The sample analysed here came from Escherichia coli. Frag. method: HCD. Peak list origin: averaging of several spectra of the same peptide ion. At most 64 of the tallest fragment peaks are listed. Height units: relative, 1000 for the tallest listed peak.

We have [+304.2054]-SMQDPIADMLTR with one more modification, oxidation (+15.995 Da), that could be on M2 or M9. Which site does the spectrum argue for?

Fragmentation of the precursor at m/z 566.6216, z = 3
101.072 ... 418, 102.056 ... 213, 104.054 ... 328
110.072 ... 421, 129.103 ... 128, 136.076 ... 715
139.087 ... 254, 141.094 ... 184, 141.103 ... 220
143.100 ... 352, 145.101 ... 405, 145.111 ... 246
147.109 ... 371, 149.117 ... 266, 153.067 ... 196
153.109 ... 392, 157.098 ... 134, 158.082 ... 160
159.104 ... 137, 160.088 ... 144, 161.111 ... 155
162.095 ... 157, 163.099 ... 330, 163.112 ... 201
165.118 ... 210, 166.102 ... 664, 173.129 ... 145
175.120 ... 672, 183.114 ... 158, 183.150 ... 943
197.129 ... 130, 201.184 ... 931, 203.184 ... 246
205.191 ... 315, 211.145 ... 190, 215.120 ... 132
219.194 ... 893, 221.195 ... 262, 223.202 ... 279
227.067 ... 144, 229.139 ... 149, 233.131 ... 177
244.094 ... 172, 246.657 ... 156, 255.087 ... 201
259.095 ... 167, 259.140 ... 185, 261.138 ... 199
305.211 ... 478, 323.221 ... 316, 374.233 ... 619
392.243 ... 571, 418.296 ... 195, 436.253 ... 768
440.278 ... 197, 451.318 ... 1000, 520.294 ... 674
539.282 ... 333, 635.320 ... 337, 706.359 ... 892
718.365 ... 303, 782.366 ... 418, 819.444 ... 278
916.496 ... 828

Fits M2, not M9: y4 at 520.294, y6 at 706.359 and y8 at 916.496. Result: site M2, [+304.2054]-SM[+15.9949]QDPIADMLTR.

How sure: 99%
Ion assignments: 101.072 imm Q | 104.054 imm M | 175.120 y1 | 259.140 y2-NH3 | 305.211 cleaved tag | 392.243 b1 | 520.294 y4 | 539.282 b2 | 635.320 y5 | 706.359 y6 | 718.365 b4-CH4SO | 782.366 b4 | 819.444 y7 | 916.496 y8